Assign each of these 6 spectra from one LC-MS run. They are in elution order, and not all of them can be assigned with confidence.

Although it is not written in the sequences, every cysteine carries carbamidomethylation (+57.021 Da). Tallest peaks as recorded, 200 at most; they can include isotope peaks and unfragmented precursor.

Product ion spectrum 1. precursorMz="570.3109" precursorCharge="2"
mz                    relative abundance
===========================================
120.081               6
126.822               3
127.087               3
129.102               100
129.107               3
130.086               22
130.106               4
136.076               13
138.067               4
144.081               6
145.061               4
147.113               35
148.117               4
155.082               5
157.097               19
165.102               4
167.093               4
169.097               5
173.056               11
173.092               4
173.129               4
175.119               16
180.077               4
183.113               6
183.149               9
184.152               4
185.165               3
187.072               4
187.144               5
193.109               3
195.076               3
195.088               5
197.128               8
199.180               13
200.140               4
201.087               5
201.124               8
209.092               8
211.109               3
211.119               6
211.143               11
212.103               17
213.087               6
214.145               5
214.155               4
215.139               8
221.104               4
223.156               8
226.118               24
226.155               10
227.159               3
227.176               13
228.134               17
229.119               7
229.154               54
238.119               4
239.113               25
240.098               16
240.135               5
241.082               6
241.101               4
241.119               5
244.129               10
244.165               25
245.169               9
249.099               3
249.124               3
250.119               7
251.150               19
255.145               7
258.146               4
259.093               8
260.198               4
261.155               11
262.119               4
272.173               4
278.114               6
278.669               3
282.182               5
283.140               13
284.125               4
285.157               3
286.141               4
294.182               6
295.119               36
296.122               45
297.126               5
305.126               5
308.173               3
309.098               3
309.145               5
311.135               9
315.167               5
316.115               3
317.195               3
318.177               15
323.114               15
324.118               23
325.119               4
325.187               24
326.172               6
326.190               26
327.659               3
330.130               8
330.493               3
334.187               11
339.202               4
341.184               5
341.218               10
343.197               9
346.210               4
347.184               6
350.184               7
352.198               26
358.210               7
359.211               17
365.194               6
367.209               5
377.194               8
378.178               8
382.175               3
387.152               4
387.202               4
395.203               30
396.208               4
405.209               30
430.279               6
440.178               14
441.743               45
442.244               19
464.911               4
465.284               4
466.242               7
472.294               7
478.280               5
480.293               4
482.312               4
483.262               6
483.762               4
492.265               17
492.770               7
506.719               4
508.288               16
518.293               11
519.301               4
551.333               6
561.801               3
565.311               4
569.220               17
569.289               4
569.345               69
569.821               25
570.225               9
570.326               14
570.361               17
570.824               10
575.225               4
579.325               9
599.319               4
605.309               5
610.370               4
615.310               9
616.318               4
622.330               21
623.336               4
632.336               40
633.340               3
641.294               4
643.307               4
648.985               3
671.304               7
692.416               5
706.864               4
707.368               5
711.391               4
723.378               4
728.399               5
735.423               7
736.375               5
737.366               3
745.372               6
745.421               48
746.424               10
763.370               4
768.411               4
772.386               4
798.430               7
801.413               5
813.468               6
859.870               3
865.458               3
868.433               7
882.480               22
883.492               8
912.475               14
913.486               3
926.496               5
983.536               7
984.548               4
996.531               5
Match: (+43.01)-LTHLNLSGNK (confidence 0.99)
Theoretical neutral mass: 1138.6095 Da
Error: -1.9 ppm
Share of listed intensity explained: 35%
Measured neutral mass: 1138.607 Da
Residues the ladder does not order: none
Assignments: 129.102: a1; 130.086: y1-NH3; 130.106: a1 13C; 147.113: y1; 148.117: y1 13C; 157.097: b1; 240.135: b2-H2O; 244.129: y2-NH3; 258.146: b2; 261.155: y2; 315.167: NLS internal; 318.177: y3; 334.187: THL-H2O internal; 341.218: LNL internal; 352.198: THL internal; 365.194: HLN internal; 367.209: a3; 377.194: b3-H2O; 387.202: y4-H2O; 395.203: b3; 396.208: b3 13C; 405.209: y4; 441.743: y8^2+; 442.244: y8^2+ 13C; 466.242: THLN internal; 478.280: HLNL internal; 480.293: a4; 483.262: y9-H2O^2+; 483.762: y9-H2O^2+ 13C; 492.265: y9^2+; 492.770: y9^2+ 13C; 508.288: b4; 518.293: y5; 519.301: y5 13C; 561.801: parent-NH3^2+; 605.309: b5-NH3; 615.310: y6-NH3; 616.318: y6-NH3 13C; 622.330: b5; 623.336: b5 13C; 632.336: y6; 633.340: y6 13C; 728.399: y7-NH3; 745.421: y7; 746.424: y7 13C; 865.458: y8-NH3; 882.480: y8

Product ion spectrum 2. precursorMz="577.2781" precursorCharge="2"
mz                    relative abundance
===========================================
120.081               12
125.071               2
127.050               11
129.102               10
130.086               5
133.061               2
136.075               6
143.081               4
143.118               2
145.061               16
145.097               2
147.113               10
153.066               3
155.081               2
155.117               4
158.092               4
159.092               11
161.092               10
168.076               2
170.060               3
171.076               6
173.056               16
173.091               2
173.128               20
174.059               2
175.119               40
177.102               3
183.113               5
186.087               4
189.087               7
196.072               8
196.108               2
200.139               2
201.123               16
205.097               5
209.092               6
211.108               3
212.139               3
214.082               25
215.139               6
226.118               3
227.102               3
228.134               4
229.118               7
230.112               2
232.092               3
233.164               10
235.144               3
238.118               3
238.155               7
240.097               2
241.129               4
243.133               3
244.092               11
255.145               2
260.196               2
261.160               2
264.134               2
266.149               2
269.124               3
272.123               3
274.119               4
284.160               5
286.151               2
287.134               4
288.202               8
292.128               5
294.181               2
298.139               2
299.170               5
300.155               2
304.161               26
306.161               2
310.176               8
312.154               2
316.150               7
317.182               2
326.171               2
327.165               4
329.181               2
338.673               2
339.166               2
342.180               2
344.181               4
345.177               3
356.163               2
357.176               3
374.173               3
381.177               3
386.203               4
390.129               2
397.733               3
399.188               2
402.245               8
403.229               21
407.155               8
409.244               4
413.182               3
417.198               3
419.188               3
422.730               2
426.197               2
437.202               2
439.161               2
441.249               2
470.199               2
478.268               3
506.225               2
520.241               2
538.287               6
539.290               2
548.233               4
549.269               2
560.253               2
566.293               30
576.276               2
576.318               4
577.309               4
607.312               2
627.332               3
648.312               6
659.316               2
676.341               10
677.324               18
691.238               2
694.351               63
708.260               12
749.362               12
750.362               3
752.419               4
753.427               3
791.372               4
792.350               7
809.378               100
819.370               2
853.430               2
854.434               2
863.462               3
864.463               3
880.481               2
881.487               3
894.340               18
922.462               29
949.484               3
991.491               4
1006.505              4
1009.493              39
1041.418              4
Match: (+43.01)-TSLDQYVER (confidence 0.99)
Theoretical neutral mass: 1152.5411 Da
Error: +0.5 ppm
Share of listed intensity explained: 56%
Measured neutral mass: 1152.542 Da
Residues the ladder does not order: none
Assignments: 136.075: imm(Y); 145.061: b1; 158.092: y1-NH3; 173.128: SL-CO internal; 175.119: y1; 183.113: SL-H2O internal; 201.123: SL internal; 214.082: b2-H2O; 229.118: LD internal; 232.092: b2; 244.092: DQ internal; 264.134: QY-CO internal; 286.151: y2-H2O; 287.134: y2-NH3; 292.128: QY internal; 298.139: SLD-H2O internal; 304.161: y2; 316.150: SLD internal; 317.182: a3; 327.165: b3-H2O; 338.673: y5-H2O^2+; 339.166: y5-NH3^2+; 345.177: b3; 357.176: LDQ internal; 386.203: y3-NH3; 403.229: y3; 407.155: DQY internal; 506.225: DQYV internal; 520.241: LDQY internal; 549.269: y4-NH3; 566.293: y4; 676.341: y5-H2O; 677.324: y5-NH3; 694.351: y5; 791.372: y6-H2O; 792.350: y6-NH3; 809.378: y6; 922.462: y7; 991.491: y8-H2O; 1009.493: y8

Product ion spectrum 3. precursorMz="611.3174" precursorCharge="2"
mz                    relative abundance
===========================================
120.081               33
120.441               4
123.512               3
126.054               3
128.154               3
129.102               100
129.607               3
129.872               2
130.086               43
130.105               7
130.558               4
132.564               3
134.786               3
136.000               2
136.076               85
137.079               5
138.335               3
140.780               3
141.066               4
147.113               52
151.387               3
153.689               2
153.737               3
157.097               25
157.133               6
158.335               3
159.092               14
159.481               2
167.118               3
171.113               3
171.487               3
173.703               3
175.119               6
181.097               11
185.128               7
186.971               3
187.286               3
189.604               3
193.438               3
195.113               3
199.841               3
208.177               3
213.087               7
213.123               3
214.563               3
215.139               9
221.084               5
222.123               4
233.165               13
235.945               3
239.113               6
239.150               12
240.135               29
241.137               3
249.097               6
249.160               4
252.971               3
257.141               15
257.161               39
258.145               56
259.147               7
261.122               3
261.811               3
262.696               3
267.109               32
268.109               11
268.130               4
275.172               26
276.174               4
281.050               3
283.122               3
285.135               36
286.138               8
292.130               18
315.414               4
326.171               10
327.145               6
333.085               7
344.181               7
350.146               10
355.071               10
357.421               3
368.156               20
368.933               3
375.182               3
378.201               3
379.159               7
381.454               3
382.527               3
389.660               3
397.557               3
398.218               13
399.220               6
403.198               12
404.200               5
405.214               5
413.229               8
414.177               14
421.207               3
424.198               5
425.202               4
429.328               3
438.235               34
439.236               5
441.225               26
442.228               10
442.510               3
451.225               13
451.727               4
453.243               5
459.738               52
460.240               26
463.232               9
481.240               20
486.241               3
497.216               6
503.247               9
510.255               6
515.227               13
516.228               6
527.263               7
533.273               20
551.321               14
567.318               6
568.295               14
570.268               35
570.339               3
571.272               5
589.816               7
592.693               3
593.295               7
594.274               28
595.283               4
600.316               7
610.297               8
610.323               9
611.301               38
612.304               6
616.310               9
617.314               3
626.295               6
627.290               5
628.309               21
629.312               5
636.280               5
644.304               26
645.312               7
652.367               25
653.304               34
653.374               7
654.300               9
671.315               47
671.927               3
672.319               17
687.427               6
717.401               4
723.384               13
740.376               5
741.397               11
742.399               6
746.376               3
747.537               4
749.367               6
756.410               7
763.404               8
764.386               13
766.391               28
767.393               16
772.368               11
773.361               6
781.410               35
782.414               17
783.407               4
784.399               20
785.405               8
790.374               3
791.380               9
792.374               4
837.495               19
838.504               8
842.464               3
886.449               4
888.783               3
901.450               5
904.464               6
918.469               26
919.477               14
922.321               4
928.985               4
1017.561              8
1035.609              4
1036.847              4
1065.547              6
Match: (+43.01)-LFHETLYQK (confidence 0.99)
Theoretical neutral mass: 1220.6190 Da
Error: +1.0 ppm
Share of listed intensity explained: 62%
Measured neutral mass: 1220.620 Da
Residues the ladder does not order: none
Assignments: 120.081: imm(F); 129.102: a1; 130.086: y1-NH3; 136.076: imm(Y); 137.079: imm(Y) 13C; 147.113: y1; 157.097: b1; 215.139: TL internal; 239.113: HE-CO internal; 249.097: HE-H2O internal; 257.141: FH-CO internal; 257.161: y2-H2O; 258.145: y2-NH3; 259.147: y2-NH3 13C; 267.109: HE internal; 275.172: y2; 276.174: y2 13C; 285.135: FH internal; 286.138: FH internal 13C; 292.130: YQ internal; 326.171: ETL-H2O internal; 344.181: ETL internal; 350.146: HET-H2O internal; 368.156: HET internal; 378.201: TLY internal; 405.214: LYQ internal; 413.229: a3; 414.177: FHE internal; 421.207: y3-NH3; 438.235: y3; 439.236: y3 13C; 441.225: b3; 442.228: b3 13C; 451.225: y7-NH3^2+; 451.727: y7-NH3^2+ 13C; 459.738: y7^2+; 460.240: y7^2+ 13C; 481.240: HETL internal; 515.227: FHET internal; 516.228: FHET internal 13C; 533.273: y8^2+; 551.321: y4; 570.268: b4; 571.272: b4 13C; 652.367: y5; 653.304: b5-H2O; 653.374: y5 13C; 671.315: b5; 672.319: b5 13C; 756.410: a6; 763.404: y6-H2O; 764.386: y6-NH3; 766.391: b6-H2O; 767.393: b6-H2O 13C; 781.410: y6; 782.414: y6 13C; 784.399: b6; 785.405: b6 13C; 901.450: y7-NH3; 918.469: y7; 919.477: y7 13C; 1065.547: y8

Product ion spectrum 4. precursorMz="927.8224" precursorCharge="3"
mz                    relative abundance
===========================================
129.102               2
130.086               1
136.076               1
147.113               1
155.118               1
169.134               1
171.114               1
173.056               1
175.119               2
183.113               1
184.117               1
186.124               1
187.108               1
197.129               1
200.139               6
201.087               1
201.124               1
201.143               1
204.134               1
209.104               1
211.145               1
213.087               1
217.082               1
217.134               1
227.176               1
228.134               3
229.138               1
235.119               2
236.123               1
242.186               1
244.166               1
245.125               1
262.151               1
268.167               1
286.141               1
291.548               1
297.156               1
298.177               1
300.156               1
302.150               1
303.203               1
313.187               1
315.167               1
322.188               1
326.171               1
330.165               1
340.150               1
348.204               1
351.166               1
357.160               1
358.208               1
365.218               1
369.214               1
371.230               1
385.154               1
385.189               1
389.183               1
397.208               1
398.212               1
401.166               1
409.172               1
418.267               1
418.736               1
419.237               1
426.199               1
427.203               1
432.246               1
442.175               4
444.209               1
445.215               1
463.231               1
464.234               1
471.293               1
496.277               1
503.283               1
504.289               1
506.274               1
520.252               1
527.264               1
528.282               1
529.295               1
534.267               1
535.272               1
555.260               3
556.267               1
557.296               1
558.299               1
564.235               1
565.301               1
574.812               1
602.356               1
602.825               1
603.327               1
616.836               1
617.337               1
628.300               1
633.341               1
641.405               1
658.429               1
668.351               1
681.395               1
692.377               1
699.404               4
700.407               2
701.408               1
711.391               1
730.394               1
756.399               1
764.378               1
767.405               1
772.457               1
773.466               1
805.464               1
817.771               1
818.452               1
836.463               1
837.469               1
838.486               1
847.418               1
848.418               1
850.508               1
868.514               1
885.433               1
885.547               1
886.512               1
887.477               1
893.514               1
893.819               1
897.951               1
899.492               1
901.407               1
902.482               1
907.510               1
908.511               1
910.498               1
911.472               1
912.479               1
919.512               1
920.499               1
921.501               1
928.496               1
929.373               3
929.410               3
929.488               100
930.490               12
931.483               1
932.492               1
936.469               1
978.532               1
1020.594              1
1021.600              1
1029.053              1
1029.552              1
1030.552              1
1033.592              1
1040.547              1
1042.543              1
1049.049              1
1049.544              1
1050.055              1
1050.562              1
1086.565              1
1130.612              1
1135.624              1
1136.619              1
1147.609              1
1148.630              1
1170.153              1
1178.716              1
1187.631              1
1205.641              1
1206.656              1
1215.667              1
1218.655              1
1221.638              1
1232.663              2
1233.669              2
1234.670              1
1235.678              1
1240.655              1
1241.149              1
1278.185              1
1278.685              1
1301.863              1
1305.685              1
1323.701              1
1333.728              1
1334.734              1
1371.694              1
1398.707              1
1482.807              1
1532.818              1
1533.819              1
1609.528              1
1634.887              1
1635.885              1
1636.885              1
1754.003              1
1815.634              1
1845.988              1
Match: NLSELKPHIN(+0.98)GPFTPDLAHPVAEVGK (confidence 0.55)
Measured neutral mass: 2780.445 Da
Assignments: 129.102: y1-H2O; 130.086: y1-NH3; 147.113: y1; 169.134: PV-CO internal; 171.114: VA internal; 173.056: N(+0.98)G internal; 183.113: LS-H2O internal; 184.117: LS-H2O internal 13C; 186.124: y2-H2O; 187.108: y2-NH3; 197.129: PV internal; 200.139: a2; 201.087: AE internal; 201.124: LS internal; 201.143: a2 13C; 204.134: y2; 209.104: AH internal; 213.087: PD internal; 217.082: SE internal; 228.134: b2; 229.138: b2 13C; 235.119: PH internal; 236.123: PH internal 13C; 242.186: LK internal; 268.167: PVA internal; 286.141: IN(+0.98)G internal; 297.156: b3-H2O; 300.156: DLA internal; 302.150: GPF internal; 303.203: y3; 315.167: b3; 322.188: LAH internal; 326.171: PDL internal; 330.165: LSE internal; 348.204: PHI internal; 371.230: ELK internal; 397.208: PDLA internal; 398.212: PDLA internal 13C; 418.736: y8^2+; 419.237: y8^2+ 13C; 426.199: b4-H2O; 427.203: b4-H2O 13C; 432.246: y4; 444.209: b4; 445.215: b4 13C; 463.231: PHIN(+0.98) internal; 464.234: PHIN(+0.98) internal 13C; 496.277: PVAEV internal; 503.283: y5; 504.289: y5 13C; 520.252: PHIN(+0.98)G internal; 529.295: a5; 534.267: PDLAH internal; 535.272: PDLAH internal 13C; 557.296: b5; 565.301: b10-H2O^2+; 602.356: y6; 602.825: b11^2+; 603.327: b11^2+ 13C; 616.836: y12^2+; 617.337: y12^2+ 13C; 681.395: y7-H2O; 699.404: y7; 700.407: y7 13C; 701.408: y7 13C2; 818.452: y8-H2O; 836.463: y8; 837.469: y8 13C; 1049.049: y20^2+; 1147.609: b10; 1232.663: y12; 1233.669: y12 13C; 1234.670: y12 13C2; 1235.678: y12 13C3

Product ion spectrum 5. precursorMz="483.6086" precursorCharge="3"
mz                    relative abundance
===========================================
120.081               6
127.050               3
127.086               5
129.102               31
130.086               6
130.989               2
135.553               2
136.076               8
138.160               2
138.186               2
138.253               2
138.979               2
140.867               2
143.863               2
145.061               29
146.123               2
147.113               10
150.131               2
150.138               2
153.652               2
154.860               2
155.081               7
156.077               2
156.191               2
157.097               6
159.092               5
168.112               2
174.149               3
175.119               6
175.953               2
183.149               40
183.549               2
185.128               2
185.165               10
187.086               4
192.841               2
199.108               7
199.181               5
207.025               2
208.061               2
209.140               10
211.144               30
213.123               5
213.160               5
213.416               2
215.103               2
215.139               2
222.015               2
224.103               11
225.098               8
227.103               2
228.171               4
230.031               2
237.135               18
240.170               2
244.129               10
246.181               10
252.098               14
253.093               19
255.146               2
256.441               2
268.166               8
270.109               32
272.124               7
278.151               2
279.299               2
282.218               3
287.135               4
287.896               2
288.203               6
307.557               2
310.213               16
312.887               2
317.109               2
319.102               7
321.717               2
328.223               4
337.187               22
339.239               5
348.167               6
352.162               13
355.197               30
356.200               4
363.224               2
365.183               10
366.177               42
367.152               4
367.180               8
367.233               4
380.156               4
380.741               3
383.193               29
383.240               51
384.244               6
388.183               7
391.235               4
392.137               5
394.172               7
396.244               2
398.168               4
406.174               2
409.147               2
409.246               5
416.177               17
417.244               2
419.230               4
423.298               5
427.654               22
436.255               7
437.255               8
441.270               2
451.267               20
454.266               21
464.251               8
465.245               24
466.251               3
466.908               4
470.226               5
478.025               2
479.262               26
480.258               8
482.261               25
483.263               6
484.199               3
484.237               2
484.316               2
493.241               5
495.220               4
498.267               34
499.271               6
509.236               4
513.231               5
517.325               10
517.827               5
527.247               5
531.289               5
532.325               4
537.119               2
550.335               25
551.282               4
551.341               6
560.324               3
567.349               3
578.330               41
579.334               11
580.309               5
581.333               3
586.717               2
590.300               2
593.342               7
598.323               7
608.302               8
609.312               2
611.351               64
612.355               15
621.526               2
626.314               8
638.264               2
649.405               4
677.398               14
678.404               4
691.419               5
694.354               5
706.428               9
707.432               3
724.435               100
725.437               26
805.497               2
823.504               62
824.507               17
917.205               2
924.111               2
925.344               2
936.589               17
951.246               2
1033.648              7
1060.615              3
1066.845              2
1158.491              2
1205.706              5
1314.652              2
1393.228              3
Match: SGVN(+0.98)GPLVILDHVK (confidence 0.99)
Theoretical neutral mass: 1447.8035 Da
Error: +0.3 ppm
Share of listed intensity explained: 52%
Measured neutral mass: 1447.804 Da
Residues the ladder does not order: S1-G2, N4-G5
Assignments: 127.050: b2-H2O; 129.102: y1-H2O; 130.086: y1-NH3; 145.061: b2; 147.113: y1; 228.171: y2-H2O; 244.129: b3; 246.181: y2; 268.166: GPL internal; 270.109: N(+0.98)GP internal; 272.124: GVN(+0.98) internal; 310.213: PLV internal; 352.162: DHV internal; 366.177: LDH internal; 367.180: LDH internal 13C; 367.233: GPLV internal; 383.193: N(+0.98)GPL internal; 383.240: y3; 384.244: y3 13C; 388.183: a5; 398.168: b5-H2O; 416.177: b5; 423.298: PLVI internal; 441.270: VILD internal; 465.245: LDHV internal; 466.251: LDHV internal 13C; 479.262: ILDH internal; 480.258: y4-H2O; 495.220: b6-H2O; 498.267: y4; 499.271: y4 13C; 513.231: b6; 517.325: y9^2+; 517.827: y9^2+ 13C; 593.342: y5-H2O; 598.323: a7; 608.302: b7-H2O; 611.351: y5; 612.355: y5 13C; 626.314: b7; 706.428: y6-H2O; 707.432: y6-H2O 13C; 724.435: y6; 725.437: y6 13C; 805.497: y7-H2O; 823.504: y7; 824.507: y7 13C; 936.589: y8; 1033.648: y9

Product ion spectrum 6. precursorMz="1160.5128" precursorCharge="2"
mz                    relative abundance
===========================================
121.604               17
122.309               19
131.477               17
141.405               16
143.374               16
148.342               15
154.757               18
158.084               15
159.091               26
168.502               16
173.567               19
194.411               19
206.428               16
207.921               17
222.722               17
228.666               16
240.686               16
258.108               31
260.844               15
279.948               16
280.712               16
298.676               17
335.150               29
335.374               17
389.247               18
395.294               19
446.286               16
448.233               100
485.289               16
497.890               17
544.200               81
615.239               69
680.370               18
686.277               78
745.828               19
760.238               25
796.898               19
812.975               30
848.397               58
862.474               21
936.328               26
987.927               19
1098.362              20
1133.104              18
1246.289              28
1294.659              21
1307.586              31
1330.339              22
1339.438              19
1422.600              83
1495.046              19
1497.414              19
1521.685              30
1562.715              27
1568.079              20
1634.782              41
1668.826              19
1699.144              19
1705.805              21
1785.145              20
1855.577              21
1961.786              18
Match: (+43.01)-DQQEAALVDMVNDGVEDLRC (confidence 0.90)
Theoretical neutral mass: 2319.0107 Da
Error: +0.1 ppm
Share of listed intensity explained: 39%
Measured neutral mass: 2319.011 Da
Residues the ladder does not order: D1-E4, M10-D13, G14-D17, R19-C20
Assignments: 335.150: y2; 448.233: y3; 544.200: b4; 615.239: b5; 686.277: b6; 848.397: y7; 1307.586: y11; 1422.600: y12; 1521.685: y13; 1634.782: y14; 1705.805: y15

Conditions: Taxon: Homo sapiens. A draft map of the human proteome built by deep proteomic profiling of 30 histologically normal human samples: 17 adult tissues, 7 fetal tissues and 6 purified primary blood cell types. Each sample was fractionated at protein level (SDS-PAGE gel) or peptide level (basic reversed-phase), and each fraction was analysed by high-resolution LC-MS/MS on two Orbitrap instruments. Sample details: clinical group: histologically normal; time: adult; material: monocytes; extract: basic reversed-phase peptide fractionation; method: basic reversed-phase fractionation, LTQ Orbitrap Elite; fraction: 24. The fragments were produced by HCD.